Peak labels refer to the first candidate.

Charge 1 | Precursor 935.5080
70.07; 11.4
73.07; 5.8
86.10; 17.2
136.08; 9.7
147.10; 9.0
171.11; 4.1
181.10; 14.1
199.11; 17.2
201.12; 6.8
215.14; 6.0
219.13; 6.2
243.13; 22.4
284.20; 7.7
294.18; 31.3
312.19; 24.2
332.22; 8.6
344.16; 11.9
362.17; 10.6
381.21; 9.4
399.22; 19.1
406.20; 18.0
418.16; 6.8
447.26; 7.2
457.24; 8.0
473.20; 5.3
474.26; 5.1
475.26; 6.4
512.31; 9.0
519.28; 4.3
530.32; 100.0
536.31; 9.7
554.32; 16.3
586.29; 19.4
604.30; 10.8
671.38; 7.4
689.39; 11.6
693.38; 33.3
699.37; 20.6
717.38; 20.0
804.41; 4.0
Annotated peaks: y2 at 219.13, y3 at 332.22, y5 at 530.32, y6 at 693.38, b2 at 243.13, b3 at 406.20, b5 at 604.30, b6 at 717.38, b7 at 804.41, y2-H2O at 201.12, y5-H2O at 512.31, b5-H2O at 586.29, b6-H2O at 699.37, a2 at 215.14, a6 at 689.39, int. PT-CO at 171.11, int. PT-H2O at 181.10, int. PT at 199.11, int. PTI-H2O at 294.18, int. PTI at 312.19, int. YPT-H2O at 344.16, int. YPT at 362.17, int. PTIS at 399.22, Imm-P at 70.07, Imm-L/I at 86.10, Imm-Y at 136.08
Peptide call: LEYPTISL
Certainty: 0.99
Mods: none
Elemental formula: C44H70N8O14
Theoretical neutral mass: 934.5011 Da
Protein match: Methylosome subunit pICln (CLNS1A, P54105)
Position in protein: 56-63
Measured neutral mass: 934.501 Da

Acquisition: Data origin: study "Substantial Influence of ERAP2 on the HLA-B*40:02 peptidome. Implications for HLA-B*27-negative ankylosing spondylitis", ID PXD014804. Sample origin: Homo sapiens. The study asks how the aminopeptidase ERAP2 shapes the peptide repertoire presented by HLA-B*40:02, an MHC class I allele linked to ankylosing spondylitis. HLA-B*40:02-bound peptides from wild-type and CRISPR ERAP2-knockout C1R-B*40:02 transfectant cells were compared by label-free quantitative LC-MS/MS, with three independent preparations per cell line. Sample details: strain: HMy2.C1R transfected with HLA-B*40:02; material: B lymphoblastoid cells; extract: HLA class I-bound peptides (W6/32 immunoaffinity, acid elution). The workflow contained no protease digestion step. Spectra were recorded on Q Exactive using HCD fragmentation.